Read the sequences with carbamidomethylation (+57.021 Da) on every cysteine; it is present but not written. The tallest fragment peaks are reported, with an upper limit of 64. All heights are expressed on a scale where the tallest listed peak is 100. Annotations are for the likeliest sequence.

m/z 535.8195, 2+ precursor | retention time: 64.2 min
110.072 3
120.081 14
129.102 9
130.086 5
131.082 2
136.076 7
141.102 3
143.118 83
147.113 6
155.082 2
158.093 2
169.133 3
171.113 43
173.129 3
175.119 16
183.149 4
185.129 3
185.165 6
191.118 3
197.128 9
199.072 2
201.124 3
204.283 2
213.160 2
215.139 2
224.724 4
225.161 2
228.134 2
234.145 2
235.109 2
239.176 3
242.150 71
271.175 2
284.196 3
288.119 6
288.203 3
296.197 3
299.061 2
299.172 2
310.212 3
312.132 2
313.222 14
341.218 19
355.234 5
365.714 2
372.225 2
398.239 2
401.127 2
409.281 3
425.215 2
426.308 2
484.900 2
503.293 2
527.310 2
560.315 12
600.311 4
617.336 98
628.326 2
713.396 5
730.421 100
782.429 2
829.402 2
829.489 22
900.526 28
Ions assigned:
* 175.12 = y1+
* 288.20 = y2+
* 503.29 = y4+
* 560.32 = y5+
* 617.34 = y6+
* 730.42 = y7+
* 365.71 = y7++
* 829.49 = y8+
* 900.53 = y9+
* 171.11 = b2+
* 242.15 = b3+
* 341.22 = b4+
* 158.09 = y1-NH3+
* 271.18 = y2-NH3+
* 372.23 = y3-NH3+
* 600.31 = y6-NH3+
* 713.40 = y7-NH3+
* 143.12 = a2+
* 313.22 = a4+
* 527.31 = prec-NH3++
* 185.13 = internal IA
* 185.17 = internal VI-CO
* 197.13 = internal TI-H2O
* 213.16 = internal VI
* 215.14 = internal TI
* 228.13 = internal IGG
* 284.20 = internal IAV
Sequence: GIAVIGGNTIR
Probability correct: 99%
Modified residues: none | Chemical formula: C46H83N15O14 | Theoretical neutral mass: 1069.6244 Da | Mass error: +0.1 ppm | Intensity explained: 82% | Cleavages seen: 8 of 10 | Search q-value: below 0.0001 | Order not fixed by the main ion series: G1-I2, N8-T9

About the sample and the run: Sample details: organism: Arabidopsis thaliana; strain: Col-0; material: purified chloroplasts from rosette leaves; time: about 9 weeks after sowing; medium: potting mix, short day (10 h light); extract: PreOmics iST lysis, S-trap tryptic digest. enzyme=trypsin. Fragmentation by HCD; spectra measured on Q Exactive HF.